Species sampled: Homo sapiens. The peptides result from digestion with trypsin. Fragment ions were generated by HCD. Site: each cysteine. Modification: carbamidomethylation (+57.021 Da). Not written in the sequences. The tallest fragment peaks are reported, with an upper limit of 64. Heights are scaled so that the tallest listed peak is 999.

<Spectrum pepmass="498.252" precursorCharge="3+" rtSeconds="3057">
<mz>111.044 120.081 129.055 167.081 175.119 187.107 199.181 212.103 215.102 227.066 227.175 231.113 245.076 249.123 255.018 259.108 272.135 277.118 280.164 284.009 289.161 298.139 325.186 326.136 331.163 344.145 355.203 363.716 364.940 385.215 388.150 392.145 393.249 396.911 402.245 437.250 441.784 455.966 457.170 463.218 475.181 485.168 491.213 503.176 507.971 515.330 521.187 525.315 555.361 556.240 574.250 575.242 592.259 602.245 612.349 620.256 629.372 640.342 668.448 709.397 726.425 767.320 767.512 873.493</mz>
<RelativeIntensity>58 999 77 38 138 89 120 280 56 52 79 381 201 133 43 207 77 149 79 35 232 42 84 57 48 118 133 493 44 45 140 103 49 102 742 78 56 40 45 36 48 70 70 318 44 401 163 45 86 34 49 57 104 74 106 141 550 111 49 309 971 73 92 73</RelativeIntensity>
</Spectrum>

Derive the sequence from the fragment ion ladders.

Since the precursor at m/z 498.252 has charge 3+, its neutral mass is 1491.734 Da.

Beginning at water plus a proton (19.018), read the y ions from the C-terminus:
y1 175.119: +156.101 = R
y2 289.161: +114.042 = N
y3 402.245: +113.084 = L/I
y4 515.330: +113.085 = L/I
y5 629.372: +114.042 = N
y6 726.425: +97.053 = P
y7 873.493: +147.068 = F
From the last y ion to the whole peptide (MH+): 619.25 = residues not identified by this step

For the b series, read from the N-terminus and start from a proton (1.007):
b2 277.118: +276.111 = perhaps E + F (order unknown)
b4 521.187: +244.069 = perhaps D + E, or M(+15.99) + P (order unknown)
b5 620.256: +99.069 = V
b6 767.320: +147.064 = F

Combined: <gap 276.111><gap 244.069>VFPNLLNR. These steps give only the mass of each gap. Any L could be I.

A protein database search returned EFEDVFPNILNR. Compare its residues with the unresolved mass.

- EF: calculated 276.111, observed 276.111
- ED: calculated 244.070, observed 244.069
Total: 1491.736 Da calculated, 1491.734 Da from the precursor.

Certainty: near certain
Peak labels: 175.12 y1, 289.16 y2, 402.25 y3, 515.33 y4, 629.37 y5, 726.43 y6, 363.72 y6^2, 873.49 y7, 437.25 y7^2, 277.12 b2, 521.19 b4, 620.26 b5, 767.32 b6, 272.14 y2-NH3, 385.22 y3-NH3, 612.35 y5-NH3, 709.40 y6-NH3, 355.20 y6-NH3^2, 259.11 b2-H2O, 388.15 b3-H2O, 503.18 b4-H2O, 602.25 b5-H2O, 249.12 a2, 592.26 a5, 187.11 int(DV-CO), 199.18 int(IL-CO), 212.10 int(PN), 215.10 int(DV), 227.07 int(ED-H2O), 227.18 int(IL), 245.08 int(ED), 325.19 int(PNI), 326.14 int(EDV-H2O), 344.15 int(EDV), 392.15 int(FED), 491.21 int(FEDV), 120.08 immonium F